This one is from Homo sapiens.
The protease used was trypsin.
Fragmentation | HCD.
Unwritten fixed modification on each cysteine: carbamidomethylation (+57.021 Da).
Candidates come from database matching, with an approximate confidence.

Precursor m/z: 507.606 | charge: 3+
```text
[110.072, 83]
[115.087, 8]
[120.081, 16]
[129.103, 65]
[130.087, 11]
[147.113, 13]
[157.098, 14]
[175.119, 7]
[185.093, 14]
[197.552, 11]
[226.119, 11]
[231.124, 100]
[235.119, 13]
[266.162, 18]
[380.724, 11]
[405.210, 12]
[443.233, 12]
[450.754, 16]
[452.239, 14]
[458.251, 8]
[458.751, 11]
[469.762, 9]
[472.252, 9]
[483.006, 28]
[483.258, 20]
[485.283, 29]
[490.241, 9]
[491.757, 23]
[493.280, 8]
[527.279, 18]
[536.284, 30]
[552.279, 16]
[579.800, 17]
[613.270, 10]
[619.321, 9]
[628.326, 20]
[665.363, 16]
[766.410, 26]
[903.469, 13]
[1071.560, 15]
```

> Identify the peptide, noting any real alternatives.
1. KHPSPAHTLFSGNK [99%]

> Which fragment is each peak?
147.11 (y1), 405.21 (y4), 552.28 (y5), 665.36 (y6), 766.41 (y7), 903.47 (y8), 452.24 (y8^2), 1071.56 (y10), 536.28 (y10^2), 579.80 (y11^2), 628.33 (y12^2), 266.16 (b2), 129.10 (y1-H2O), 130.09 (y1-NH3), 443.23 (y8-H2O^2), 527.28 (y10-H2O^2), 619.32 (y12-H2O^2), 157.10 (int. PS-CO), 185.09 (int. PS), 235.12 (int. HP), 490.24 (int. PSPAH), 110.07 (imm(H)), 120.08 (imm(F))

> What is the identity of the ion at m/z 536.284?
The annotation at m/z 536.284 is y10^2, which stands for the last 10 residues (PAHTLFSGNK), charge 2+.

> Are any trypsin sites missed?
The peptide has 1, after K1.

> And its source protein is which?
Protein N-terminal asparagine amidohydrolase (NTAN1, Q96AB6), residues 277 to 290.

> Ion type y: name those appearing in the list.
y1, y4, y5, y6, y7, y8, y10, y11 and y12.